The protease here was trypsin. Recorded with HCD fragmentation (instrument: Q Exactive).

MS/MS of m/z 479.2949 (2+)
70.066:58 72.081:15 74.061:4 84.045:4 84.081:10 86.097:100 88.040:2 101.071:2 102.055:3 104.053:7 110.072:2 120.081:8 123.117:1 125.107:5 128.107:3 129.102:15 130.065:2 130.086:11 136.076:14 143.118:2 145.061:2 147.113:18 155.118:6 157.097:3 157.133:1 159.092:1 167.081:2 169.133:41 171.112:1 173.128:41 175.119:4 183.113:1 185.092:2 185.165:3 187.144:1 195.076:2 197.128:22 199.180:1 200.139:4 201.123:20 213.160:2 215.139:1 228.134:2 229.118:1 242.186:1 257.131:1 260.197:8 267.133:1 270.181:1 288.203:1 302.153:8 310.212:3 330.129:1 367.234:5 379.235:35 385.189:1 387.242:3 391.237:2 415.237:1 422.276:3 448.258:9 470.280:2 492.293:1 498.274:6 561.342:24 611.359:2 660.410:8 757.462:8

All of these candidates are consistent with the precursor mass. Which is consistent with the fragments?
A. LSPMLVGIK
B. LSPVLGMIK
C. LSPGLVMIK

LSPVLGMIK (B).

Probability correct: 99%
Marked peaks: 147.113 (y1) | 260.197 (y2) | 391.237 (y3) | 448.258 (y4) | 561.342 (y5) | 660.410 (y6) | 757.462 (y7) | 379.235 (y7(2+)) | 201.123 (b2) | 129.102 (y1-H2O) | 130.086 (y1-NH3) | 242.186 (y2-H2O) | 183.113 (b2-H2O) | 173.128 (a2) | 270.181 (a3) | 143.118 (internal-LG-CO) | 157.097 (internal-SP-CO) | 167.081 (internal-SP-H2O) | 169.133 (internal-PV-CO) | 171.112 (internal-LG) | 185.092 (internal-SP) | 185.165 (internal-VL-CO) | 197.128 (internal-PV) | 213.160 (internal-VL) | 302.153 (internal-LGM) | 310.212 (internal-PVL) | 367.234 (internal-PVLG) | 415.237 (internal-LGMI) | 498.274 (internal-PVLGM) | 611.359 (internal-PVLGMI) | 70.066 (imm. P) | 72.081 (imm. V) | 84.081 (imm. K-NH3) | 86.097 (imm. L/I) | 104.053 (imm. M)